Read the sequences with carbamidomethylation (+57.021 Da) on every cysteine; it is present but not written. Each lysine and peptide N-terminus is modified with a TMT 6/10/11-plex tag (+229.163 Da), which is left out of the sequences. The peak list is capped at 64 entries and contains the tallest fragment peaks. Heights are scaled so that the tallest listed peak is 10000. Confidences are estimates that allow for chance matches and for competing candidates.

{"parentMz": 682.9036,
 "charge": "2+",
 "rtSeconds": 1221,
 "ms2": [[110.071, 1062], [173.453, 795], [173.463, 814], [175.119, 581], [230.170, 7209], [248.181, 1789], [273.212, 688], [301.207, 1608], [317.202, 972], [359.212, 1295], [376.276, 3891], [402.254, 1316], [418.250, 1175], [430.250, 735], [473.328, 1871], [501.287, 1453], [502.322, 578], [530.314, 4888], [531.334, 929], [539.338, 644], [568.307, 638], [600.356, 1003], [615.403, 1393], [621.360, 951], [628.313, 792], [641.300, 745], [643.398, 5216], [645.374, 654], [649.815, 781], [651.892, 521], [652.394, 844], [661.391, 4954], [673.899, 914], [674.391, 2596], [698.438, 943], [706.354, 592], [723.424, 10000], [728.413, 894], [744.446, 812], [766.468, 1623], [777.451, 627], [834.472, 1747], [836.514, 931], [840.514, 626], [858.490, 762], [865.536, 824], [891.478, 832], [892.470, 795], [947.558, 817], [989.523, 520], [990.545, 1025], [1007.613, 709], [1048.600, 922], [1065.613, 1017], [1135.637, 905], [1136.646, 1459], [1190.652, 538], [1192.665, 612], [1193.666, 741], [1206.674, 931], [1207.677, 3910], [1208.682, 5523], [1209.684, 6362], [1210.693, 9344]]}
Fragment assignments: 376.276 = y1, 621.360 = y3, 777.451 = y5, 834.472 = y6, 947.558 = y7, 1048.600 = y8, 317.202 = b1, 418.250 = b2, 531.334 = b3, 645.374 = b5, 744.446 = b6, 858.490 = b7, 989.523 = b8, 673.899 = precursor-H2O++, 674.391 = precursor-NH3++, 230.170 = tag ion
Possible sequences:
* STLGGVNMK, probability 0.99
Modified residues: only the fixed ones
Precursor error: +2.0 ppm
From protein: Testicular spindle-associated protein SHCBP1L (SHCBP1L, Q9BZQ2)
Protein's organism: Homo sapiens
Observed mass: 1363.793 Da
Order not fixed by the main ion series: none

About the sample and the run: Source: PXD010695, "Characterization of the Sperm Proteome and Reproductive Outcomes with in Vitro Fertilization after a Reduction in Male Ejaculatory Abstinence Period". Sample species: Homo sapiens. Experimental condition: material: sperm from semen; clinical group: normal. The protein sample was treated with trypsin for digestion. Tandem mass spectra were obtained on Orbitrap Fusion by means of HCD fragmentation.